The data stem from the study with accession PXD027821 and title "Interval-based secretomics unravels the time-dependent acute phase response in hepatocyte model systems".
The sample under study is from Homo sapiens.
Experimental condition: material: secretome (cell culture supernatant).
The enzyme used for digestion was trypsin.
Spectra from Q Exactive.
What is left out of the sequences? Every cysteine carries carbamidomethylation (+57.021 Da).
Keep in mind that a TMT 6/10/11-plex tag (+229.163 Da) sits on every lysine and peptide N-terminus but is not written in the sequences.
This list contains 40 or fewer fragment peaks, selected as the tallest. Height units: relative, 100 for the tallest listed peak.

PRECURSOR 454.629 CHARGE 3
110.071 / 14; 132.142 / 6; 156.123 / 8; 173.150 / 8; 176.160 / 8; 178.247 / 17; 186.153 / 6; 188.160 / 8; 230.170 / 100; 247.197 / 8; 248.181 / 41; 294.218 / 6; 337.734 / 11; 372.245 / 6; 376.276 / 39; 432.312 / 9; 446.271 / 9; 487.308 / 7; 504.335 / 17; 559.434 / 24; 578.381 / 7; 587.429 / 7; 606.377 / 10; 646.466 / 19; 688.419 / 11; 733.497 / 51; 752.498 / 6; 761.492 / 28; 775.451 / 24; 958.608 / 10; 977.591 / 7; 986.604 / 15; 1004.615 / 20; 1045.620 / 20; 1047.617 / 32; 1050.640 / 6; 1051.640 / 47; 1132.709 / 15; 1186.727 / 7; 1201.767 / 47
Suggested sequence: KSSAGPK [high]
Formula: C52[13C]12H111N12[15N]3O16 | Bond coverage: 4 of 6 | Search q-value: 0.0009 | Protein match: Apoptosis inhibitor 5 (API5, Q9BZZ5) | Protein positions: 468-474 | Observed mass: 1360.865 Da | Order not shown by the fragments: A4-P6
Assignments: 376.276 is y1; 688.419 is y5; 775.451 is y6; 587.429 is b1; 294.218 is b1++; 337.734 is b2++; 761.492 is b3; 986.604 is b6; 372.245 is b3-H2O++; 559.434 is a1; 646.466 is a2; 733.497 is a3; 958.608 is a6; 230.170 is tag ion